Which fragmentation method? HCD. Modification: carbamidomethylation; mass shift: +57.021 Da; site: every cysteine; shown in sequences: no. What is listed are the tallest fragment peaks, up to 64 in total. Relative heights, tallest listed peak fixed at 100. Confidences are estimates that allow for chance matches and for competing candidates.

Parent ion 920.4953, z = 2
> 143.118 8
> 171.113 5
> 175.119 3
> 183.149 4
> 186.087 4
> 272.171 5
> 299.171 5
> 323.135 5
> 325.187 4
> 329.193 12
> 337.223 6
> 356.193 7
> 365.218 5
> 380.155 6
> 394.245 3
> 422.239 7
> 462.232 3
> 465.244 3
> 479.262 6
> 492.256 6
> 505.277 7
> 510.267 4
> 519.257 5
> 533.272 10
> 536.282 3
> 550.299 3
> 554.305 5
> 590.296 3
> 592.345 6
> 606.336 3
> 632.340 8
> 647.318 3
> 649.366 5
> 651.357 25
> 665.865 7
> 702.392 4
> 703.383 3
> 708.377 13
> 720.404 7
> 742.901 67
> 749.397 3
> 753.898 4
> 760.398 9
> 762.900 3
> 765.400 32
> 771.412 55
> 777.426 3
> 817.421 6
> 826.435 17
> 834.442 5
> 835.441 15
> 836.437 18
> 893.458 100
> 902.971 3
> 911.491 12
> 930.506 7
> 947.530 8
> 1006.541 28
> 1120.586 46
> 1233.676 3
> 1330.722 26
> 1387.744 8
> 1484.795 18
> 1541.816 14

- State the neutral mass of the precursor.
  (m/z − 1.00728) × 2 = 1838.976 Da.

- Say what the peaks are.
  143.118 a2, 171.113 b2, 175.119 y1, 186.087 QG internal, 272.171 y2, 299.171 b3, 325.187 PIN internal, 329.193 y3, 356.193 b4, 365.218 PGPI internal, 479.262 PGPIN internal, 492.256 b6-H2O, 510.267 b6, 554.305 y5, 590.296 b7-NH3, 592.345 PGPINI internal, 651.357 y6, 665.865 y14^2, 702.392 b8-H2O, 703.383 b8-NH3, 708.377 y7, 720.404 b8, 742.901 y16^2, 762.900 y17-NH3^2, 765.400 y8, 771.412 y17^2, 817.421 b9-NH3, 834.442 b9, 835.441 y18^2, 836.437 y9, 893.458 y10, 911.491 precursor-H2O^2, 930.506 b10-NH3, 947.530 b10, 1006.541 y11, 1120.586 y12, 1233.676 y13, 1330.722 y14, 1387.744 y15, 1484.795 y16, 1541.816 y17

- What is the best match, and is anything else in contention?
  GIQGPGPINIGAGGPPQGPR
Assignment confidence: 99%